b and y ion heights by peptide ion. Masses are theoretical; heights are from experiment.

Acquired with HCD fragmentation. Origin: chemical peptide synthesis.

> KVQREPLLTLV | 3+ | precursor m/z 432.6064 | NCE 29
118.0863	80.7 [y1]
228.1707	1.3 [b2]
231.1703	14.8 [y2]
321.1901	1.6 [b5++]
332.2180	0.4 [y3]
356.2292	1.5 [b3]
369.7165	3.5 [b6++]
426.2585	28.7 [b7++]
482.8005	46.4 [b8++]
512.3303	3.9 [b4]
533.3244	100.0 [b9++]
589.8664	22.9 [b10++]
641.3729	4.1 [b5]
738.4257	1.7 [b6]
851.5098	4.6 [b7]
964.5938	5.0 [b8]
1065.6415	7.2 [b9]

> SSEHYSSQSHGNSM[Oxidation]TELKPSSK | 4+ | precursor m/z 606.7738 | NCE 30
147.1128	19.5 [y1]
175.0713	11.0 [b2]
234.1448	10.4 [y2]
321.1768	7.2 [y3]
330.2080	19.2 [y6++]
418.2296	100.0 [y4]
441.1729	23.0 [b4]
445.2531	8.9 [y8++]
477.9014	31.1 [y13+++]
506.9121	10.1 [y14+++]
512.5320	3.9 [b14+++]
546.3246	26.8 [y5]
565.7285	9.6 [b10++]
578.6089	8.2 [y16+++]
594.2393	7.5 [b11++]
604.2361	18.5 [b5]
607.6196	45.9 [y17+++]
647.8190	39.2 [y12++]
651.2607	15.9 [b12++]
659.4086	50.2 [y6]
661.9741	45.5 [y18+++]
694.7767	31.2 [b13++]
701.9727	15.6 [b19+++]
707.6604	56.6 [y19+++]
716.3484	16.1 [y13++]
750.6746	13.4 [y20+++]
759.8645	10.8 [y14++]
759.9941	8.0 [b21+++]
768.2944	27.3 [b14++]
788.4512	17.8 [y7]
818.8182	14.7 [b15++]
883.3395	35.2 [b16++]
889.4989	15.8 [y8]
910.9258	8.7 [y17++]
939.8816	17.4 [b17++]
993.3908	13.8 [b9]

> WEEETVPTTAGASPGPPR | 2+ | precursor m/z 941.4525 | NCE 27
175.1190	0.8 [y1]
316.1292	6.3 [b2]
445.1718	6.3 [b3]
523.2987	6.1 [y5]
554.7909	2.5 [y12++]
574.2144	4.8 [b4]
610.3307	2.7 [y6]
675.2620	3.7 [b5]
681.3679	0.9 [y7]
738.3893	5.3 [y8]
774.3304	7.1 [b6]
809.4265	4.2 [y9]
910.4741	2.7 [y10]
1011.5218	1.3 [y11]
1108.5746	100.0 [y12]
1207.6429	6.9 [y13]
1308.6907	6.3 [y14]
1437.7333	2.2 [y15]
1566.7759	1.8 [y16]

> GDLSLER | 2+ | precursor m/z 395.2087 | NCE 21
173.0557	14.2 [b2]
175.1190	4.9 [y1]
252.6425	0.4 [y4++]
286.1397	9.5 [b3]
304.1616	11.0 [y2]
309.1845	26.2 [y5++]
366.6980	1.1 [y6++]
373.1718	5.0 [b4]
417.2456	41.8 [y3]
504.2776	100.0 [y4]
615.2985	0.2 [b6]
617.3617	32.1 [y5]
732.3887	0.1 [y6]

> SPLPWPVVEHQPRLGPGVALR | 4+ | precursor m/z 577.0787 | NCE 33
175.1190	5.6 [y1]
185.0921	24.0 [b2]
288.2030	1.4 [y2]
298.1761	8.6 [b3]
359.2401	1.0 [y3]
434.2581	3.2 [y12+++]
518.3247	9.2 [y10++]
543.3179	1.3 [y15+++]
575.6688	34.6 [y16+++]
581.3082	2.0 [b5]
582.3540	4.6 [y11++]
637.6953	6.7 [y17+++]
650.8835	14.0 [y12++]
670.0461	5.8 [y18+++]
707.7408	1.5 [y19+++]
715.4048	7.8 [y13++]
764.9390	18.5 [y14++]
777.4294	1.3 [b7]
814.4732	8.3 [y15++]
847.4623	1.6 [b15++]
862.9996	100.0 [y16++]
876.4978	10.6 [b8]
956.0392	5.5 [y17++]
1004.5656	1.0 [y18++]